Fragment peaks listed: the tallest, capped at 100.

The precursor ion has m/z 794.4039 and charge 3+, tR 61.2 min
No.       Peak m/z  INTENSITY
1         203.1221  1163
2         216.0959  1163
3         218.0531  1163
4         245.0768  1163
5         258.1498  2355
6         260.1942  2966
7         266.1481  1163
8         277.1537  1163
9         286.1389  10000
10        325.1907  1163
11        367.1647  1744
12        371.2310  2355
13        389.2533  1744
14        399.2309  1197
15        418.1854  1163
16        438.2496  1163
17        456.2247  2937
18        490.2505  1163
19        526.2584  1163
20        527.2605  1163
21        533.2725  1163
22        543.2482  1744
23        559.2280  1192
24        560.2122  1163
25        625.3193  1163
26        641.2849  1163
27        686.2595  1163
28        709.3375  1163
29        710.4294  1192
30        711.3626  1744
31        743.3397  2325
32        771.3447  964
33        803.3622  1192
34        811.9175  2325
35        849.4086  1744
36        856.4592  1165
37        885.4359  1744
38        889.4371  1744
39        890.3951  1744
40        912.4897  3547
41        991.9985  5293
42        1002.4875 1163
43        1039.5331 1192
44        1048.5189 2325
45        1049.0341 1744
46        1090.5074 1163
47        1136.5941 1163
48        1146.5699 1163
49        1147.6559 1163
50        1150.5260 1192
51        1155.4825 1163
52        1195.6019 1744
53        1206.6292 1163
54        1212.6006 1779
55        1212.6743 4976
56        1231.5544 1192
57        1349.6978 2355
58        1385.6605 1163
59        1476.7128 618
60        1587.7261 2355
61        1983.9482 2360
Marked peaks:
mz,ion
260.1942,y2
1002.4875,y9
1349.6978,y12
811.9175,y15++
991.9985,y18++
1048.5189,y19++
286.1389,b3
399.2309,b4
371.2310,y3-H2O
1195.6019,y11-NH3
1039.5331,y19-H2O++
1476.7128,b14-H2O
803.3622,b15-H2O++
258.1498,a3
Putative peptide: GEVIC[+57.0215]TVTTAHPLDEANLAELK
Confidence in the match: tentative, 60%

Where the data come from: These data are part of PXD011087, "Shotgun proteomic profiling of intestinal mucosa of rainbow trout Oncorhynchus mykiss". This sample is of Oncorhynchus mykiss origin. The sample: material: posterior intestinal mucosa; treatment: mock exposure (sterile tryptic soya broth); time: 3 days post exposure; extract: FASP tryptic digest. Digestion enzyme: trypsin. For these measurements the instrument was TripleTOF 5600.